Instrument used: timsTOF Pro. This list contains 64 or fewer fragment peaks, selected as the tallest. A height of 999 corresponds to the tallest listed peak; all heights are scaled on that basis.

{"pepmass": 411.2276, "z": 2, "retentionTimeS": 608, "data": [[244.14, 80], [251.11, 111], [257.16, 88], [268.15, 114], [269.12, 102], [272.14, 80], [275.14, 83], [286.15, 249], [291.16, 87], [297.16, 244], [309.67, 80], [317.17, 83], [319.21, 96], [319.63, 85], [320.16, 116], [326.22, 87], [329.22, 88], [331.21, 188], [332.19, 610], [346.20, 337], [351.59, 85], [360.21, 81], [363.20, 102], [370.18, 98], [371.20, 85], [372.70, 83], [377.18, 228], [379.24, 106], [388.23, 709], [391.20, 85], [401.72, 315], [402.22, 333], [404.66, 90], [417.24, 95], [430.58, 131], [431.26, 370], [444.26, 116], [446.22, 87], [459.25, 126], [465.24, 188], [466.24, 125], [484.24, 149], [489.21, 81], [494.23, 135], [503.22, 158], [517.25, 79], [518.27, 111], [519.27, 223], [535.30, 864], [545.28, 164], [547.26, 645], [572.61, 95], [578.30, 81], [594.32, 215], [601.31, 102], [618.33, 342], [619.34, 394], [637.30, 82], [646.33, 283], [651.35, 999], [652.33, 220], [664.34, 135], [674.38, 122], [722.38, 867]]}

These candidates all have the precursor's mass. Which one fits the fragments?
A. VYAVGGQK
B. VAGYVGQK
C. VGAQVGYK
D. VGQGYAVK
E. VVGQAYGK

VAGYVGQK (B). Number of matched b and y ions: 2 for A, 6 for B, 2 for C, 1 for D and 2 for E.

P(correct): 0.99
Identified fragments: y3 at 332.19, y4 at 431.26, y5 at 594.32, y6 at 651.35, y7 at 722.38, b4 at 391.20, y2-H2O at 257.16, a4 at 363.20, GYV internal at 320.16, GYVG internal at 377.18